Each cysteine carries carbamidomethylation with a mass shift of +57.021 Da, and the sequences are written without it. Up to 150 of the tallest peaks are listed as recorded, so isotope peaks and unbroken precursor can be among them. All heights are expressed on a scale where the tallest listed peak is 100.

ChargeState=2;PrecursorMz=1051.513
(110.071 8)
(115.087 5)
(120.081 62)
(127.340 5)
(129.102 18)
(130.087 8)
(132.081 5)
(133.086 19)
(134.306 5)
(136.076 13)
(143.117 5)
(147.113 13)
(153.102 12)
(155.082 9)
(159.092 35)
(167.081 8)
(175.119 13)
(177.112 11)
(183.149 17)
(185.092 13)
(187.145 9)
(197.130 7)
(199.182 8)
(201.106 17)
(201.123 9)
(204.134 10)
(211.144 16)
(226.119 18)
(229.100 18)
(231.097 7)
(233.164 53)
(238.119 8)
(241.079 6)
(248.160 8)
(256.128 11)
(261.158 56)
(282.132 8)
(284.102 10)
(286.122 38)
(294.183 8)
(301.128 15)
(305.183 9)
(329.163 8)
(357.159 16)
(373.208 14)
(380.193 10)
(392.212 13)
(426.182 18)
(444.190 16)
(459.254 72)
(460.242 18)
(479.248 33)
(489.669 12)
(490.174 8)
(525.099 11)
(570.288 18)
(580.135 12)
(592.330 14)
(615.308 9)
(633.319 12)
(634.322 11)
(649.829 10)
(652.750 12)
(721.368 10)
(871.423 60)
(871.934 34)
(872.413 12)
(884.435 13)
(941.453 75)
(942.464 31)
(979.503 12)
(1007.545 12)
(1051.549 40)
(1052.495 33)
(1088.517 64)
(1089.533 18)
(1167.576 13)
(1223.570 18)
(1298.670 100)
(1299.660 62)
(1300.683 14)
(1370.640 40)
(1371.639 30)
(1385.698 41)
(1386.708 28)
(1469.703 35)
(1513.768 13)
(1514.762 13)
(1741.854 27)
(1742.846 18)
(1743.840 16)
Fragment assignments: {"147.113": "y1", "248.160": "y2", "305.183": "y3", "392.212": "y4", "479.248": "y5", "592.330": "y6", "721.368": "y7", "884.435": "y8", "941.453": "y9", "1088.517": "y10", "1298.670": "y12", "649.829": "y12++", "1385.698": "y13", "1513.768": "y15", "129.102": "y1-H2O", "130.087": "y1-NH3", "155.082": "b2-H2O", "256.128": "b3-H2O", "120.081": "imm. F", "136.076": "imm. Y", "942.464": "y9 iso1", "1386.708": "y13 iso1", "1514.762": "y15 iso1"}
ID: ATTAPM[+15.9949]GASPLFGYELSSGTK
Chance of being right: 99%
Runners-up: -
Modified residues: oxidation on M6 | Monoisotopic mass: 2101.0038 Da | Protein: Protein Wnt-16 (WNT16, Q9UBV4) | Location: 98-118 | Measured neutral mass: 2101.011 Da | Stretches of unproven order: A1-M6, G7-A8, P10-L11

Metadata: The sample is from Homo sapiens. Precursor fragmentation: HCD.